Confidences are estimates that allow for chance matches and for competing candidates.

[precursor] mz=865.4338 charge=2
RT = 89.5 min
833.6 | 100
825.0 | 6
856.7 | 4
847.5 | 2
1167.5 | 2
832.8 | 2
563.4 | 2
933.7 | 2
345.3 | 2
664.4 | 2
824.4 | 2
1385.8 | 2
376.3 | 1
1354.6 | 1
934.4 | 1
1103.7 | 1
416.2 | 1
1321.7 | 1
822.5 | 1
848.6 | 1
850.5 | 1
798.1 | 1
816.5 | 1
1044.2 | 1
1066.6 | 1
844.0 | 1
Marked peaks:
  345.3 b1
  376.3 y1
  563.4 b3
  664.4 b4
  833.6 b5-NH3
  850.5 b5
  856.7 precursor-H2O++
  1167.5 y7
Candidate sequences:
1. [TMT6plex]-DAFTWNM[Oxidation]NEK[TMT6plex]: 90%
PTMs: a TMT 6/10/11-plex tag on the N-terminus, oxidation on M7 and a TMT 6/10/11-plex tag on K10 | Intensity explained: 79% | Bonds covered: 5 of 9 | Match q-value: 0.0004 | Precursor neutral mass: 1728.853 Da | Residues the ladder does not order: A2-F3, N6-E9

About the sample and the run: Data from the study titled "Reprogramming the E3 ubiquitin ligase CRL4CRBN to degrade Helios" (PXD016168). The specimen is from Homo sapiens. Protein cleavage by trypsin. Acquisition details: instrument Orbitrap Fusion Lumos, fragmentation CID. Low-resolution MS/MS; allow 0.5 m/z on fragment masses.